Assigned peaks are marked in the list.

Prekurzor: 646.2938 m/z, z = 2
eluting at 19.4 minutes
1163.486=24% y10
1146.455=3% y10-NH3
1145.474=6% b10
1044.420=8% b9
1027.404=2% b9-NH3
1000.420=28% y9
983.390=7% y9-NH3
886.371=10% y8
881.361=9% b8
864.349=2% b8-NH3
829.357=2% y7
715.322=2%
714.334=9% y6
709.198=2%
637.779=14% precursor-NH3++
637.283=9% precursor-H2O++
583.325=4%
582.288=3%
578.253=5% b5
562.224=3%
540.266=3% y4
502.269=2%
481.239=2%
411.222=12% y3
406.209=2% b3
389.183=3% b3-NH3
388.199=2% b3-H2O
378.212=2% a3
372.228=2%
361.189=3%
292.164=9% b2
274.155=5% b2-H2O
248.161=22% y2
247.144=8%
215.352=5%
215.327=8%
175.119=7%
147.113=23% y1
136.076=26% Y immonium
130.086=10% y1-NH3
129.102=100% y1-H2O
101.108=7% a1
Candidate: KYNGDSSEYTK
Probability: 99%
Runners-up: none
Monoisotopic mass: 1290.5728 Da
Precursor mass error: +0.2 ppm
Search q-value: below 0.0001

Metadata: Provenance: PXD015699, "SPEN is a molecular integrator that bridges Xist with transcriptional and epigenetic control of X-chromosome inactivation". Taxonomy: Mus musculus. Experimental condition: material: nuclear extract; extract: GFP-trap immunoprecipitate. Cleavage enzyme: trypsin. Acquisition details: instrument Q Exactive HF-X, fragmentation HCD.